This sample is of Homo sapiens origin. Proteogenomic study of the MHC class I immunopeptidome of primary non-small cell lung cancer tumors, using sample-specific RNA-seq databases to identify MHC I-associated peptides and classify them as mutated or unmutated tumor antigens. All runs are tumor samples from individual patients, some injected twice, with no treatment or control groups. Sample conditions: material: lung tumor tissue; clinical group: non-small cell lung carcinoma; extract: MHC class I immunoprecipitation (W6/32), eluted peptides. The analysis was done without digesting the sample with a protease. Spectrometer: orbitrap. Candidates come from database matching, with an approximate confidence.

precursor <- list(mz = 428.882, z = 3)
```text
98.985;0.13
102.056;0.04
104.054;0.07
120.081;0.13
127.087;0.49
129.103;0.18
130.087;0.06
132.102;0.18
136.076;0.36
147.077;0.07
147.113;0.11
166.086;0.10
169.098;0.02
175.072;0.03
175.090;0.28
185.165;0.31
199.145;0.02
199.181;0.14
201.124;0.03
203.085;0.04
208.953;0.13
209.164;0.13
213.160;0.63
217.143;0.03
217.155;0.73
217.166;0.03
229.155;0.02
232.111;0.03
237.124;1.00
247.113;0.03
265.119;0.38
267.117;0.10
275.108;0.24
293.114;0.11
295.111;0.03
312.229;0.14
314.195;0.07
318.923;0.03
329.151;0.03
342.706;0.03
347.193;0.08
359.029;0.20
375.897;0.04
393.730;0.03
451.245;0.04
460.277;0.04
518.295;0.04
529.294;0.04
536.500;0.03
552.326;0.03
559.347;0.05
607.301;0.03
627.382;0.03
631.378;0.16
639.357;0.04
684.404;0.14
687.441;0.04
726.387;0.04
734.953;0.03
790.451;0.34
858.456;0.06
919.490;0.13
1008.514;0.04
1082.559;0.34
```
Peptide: AMYECKVIAEK, very high, 99%
Mods: none; Formula: C56H93N13O17S2; Calculated monoisotopic mass: 1283.6254 Da; Matched intensity: 26%; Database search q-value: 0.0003; Protein match: Insulin-induced gene 2 protein (INSIG2, Q9Y5U4); Species: Homo sapiens; Observed mass: 1283.624 Da; Stretches of unproven order: A9-E10
Marked peaks:
147.113: y1
347.193: y3
460.277: y4
559.347: y5
687.441: y6
790.451: y7
919.490: y8
1082.559: y9
607.301: y10++
203.085: b2
129.103: y1-H2O
130.087: y1-NH3
451.245: y8-H2O++
175.090: a2
102.056: immonium E
104.054: immonium M
136.076: immonium Y